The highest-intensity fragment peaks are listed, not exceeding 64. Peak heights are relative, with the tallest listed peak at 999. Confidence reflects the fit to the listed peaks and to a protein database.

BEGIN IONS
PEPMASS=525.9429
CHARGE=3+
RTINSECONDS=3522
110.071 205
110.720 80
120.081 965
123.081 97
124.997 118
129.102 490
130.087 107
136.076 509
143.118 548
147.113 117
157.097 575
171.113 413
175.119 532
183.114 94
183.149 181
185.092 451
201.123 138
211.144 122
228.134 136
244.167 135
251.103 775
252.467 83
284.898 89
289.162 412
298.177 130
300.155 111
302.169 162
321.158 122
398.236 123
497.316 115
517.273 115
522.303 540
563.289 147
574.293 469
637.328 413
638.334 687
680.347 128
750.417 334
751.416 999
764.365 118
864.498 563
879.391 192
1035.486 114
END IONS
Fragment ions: [(175.12, "y1 +R"), (289.16, "y2 +N"), (517.27, "y4 +ID"), (574.29, "y5 +G"), (171.11, "b2 +AV"), (398.24, "b4 +VQ"), (143.12, "a2"), (120.08, "immonium F")]
Peptide candidates:
- AVVQVFEGTAGIDNR | near certain, 99%
Mods: none
Precursor mass error: +1.0 ppm
Share of listed intensity explained: 28%
Bonds covered: 6 of 14
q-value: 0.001
Species: Phaeodactylum tricornutum
Observed mass: 1574.807 Da

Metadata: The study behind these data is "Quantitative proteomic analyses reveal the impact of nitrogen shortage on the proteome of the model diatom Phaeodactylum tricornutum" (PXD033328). The sample originates from Phaeodactylum tricornutum. Sample conditions: strain: Pt1 CCMP2561; material: cells; time: 7 days. The peptides come from proteins digested with trypsin. The fragmentation method was HCD, and the measurements were made on Q Exactive HF.